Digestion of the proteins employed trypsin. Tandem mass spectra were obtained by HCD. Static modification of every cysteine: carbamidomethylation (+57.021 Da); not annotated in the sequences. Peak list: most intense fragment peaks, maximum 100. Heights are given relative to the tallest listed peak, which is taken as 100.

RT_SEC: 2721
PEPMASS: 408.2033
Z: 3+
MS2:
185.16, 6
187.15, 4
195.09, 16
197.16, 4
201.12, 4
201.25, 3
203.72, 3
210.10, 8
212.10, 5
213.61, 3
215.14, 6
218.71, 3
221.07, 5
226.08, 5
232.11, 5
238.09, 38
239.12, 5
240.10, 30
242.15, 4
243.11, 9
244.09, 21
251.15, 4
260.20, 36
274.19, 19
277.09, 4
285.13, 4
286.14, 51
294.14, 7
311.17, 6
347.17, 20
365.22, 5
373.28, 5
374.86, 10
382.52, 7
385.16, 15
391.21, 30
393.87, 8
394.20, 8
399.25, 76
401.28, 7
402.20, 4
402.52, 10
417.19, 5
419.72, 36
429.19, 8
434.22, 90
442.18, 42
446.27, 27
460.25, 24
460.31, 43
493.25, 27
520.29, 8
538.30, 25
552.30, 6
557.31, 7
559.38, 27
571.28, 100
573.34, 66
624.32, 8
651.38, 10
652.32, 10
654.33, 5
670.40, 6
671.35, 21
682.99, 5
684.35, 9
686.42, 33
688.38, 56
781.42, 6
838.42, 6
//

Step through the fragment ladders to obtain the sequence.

For precursor m/z 408.2033 and charge 3+: neutral mass 1221.588 Da.

For the y series, read from the C-terminus and start from water plus a proton (19.018):
y2 274.19: +255.17 = a mass that would fit R + V
y3 434.22: +160.03 = C(+57.02)
y4 571.28: +137.06 = H
y5 684.35: +113.07 = L/I
y6 781.42: +97.07 = P
From the final y ion to the full peptide (MH+): 441.18 = residues not identified by this step

b series (read from the N-terminus; start 1.007, a proton):
b ion 238.09: +237.08 = residues not identified by this step
b ion 385.16: +147.07 = F
b ion 442.18: +57.02 = G
b ion 652.32: +210.14 = a mass that would fit L/I + P

That gives <237.08>FGPLHC<255.17>; these steps do not settle the rest. L = Leu or Ile.

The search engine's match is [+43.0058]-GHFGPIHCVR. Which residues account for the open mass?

[+43.0058]-GH accounts for the 237.08 gap (calc. 237.086).
VR accounts for the 255.17 gap (calc. 255.170).
Calculated mass 1221.583 Da; observed 1221.588 Da.

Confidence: near certain, 99%
Annotation: 571.28 [y4]; 434.22 [y3]; 286.14 [y4++]; 442.18 [b4]; 238.09 [b2]; 419.72 [y7++]; 391.21 [y6++]; 493.25 [y8++]; 274.19 [y2]; 385.16 [b3]; 402.52 [precursor-NH3+++]; 652.32 [b6]; 374.86 [y9+++]; 684.35 [y5]; 210.10 [a2]; 624.32 [a6]; 781.42 [y6]; 417.19 [y3-NH3]; 402.20 [precursor-H2O+++]; 251.15 [internal IH]